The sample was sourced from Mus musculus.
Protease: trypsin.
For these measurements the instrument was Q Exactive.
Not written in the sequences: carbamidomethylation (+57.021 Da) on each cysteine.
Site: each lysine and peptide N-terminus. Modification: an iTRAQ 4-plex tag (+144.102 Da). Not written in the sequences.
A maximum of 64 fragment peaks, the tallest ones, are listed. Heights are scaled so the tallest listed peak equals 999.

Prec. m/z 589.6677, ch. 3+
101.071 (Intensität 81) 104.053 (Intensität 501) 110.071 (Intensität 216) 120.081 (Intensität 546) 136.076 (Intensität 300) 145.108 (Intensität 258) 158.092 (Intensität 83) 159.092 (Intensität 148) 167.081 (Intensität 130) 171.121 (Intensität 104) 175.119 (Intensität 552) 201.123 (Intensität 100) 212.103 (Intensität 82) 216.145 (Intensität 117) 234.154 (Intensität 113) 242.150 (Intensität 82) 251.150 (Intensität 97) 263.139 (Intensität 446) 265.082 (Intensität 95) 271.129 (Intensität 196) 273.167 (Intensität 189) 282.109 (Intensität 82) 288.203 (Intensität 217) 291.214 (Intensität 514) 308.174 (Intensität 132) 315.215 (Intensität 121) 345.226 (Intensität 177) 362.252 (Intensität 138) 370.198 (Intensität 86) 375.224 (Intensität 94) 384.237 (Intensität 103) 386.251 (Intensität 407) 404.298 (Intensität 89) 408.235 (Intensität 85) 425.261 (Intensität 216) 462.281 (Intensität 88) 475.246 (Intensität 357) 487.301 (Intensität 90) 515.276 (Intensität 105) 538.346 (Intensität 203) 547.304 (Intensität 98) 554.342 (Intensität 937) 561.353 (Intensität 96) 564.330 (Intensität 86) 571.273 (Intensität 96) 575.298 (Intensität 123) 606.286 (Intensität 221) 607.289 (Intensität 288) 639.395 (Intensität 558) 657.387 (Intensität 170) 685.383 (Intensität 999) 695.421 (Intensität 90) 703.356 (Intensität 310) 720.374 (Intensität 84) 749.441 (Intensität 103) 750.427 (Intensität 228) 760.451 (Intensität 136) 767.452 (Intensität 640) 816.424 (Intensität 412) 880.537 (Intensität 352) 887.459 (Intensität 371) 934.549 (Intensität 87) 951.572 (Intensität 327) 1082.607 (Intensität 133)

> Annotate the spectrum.
  175.119 y1 +R
  288.203 y2 +L
  425.261 y3 +H
  538.346 y4 +L
  639.395 y5 +T
  767.452 y6 +Q
  880.537 y7 +L
  951.572 y8 +A
  1082.607 y9 +M
  273.167 b1 +Q
  386.251 b2 +L
  554.342 b4 +PA
  685.383 b5 +M
  816.424 b6 +M
  887.459 b7 +A
  158.092 y1-NH3
  408.235 y3-NH3
  749.441 y6-H2O
  750.427 y6-NH3
  375.224 y6-H2O++
  934.549 y8-NH3
  657.387 a5
  242.150 internal LQ
  251.150 internal LH
  101.071 imm. Q
  104.053 imm. M
  110.071 imm. H
  145.108 tag ion

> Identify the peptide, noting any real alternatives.
QLPAMMALQTLHLR
Posterior probability: 0.99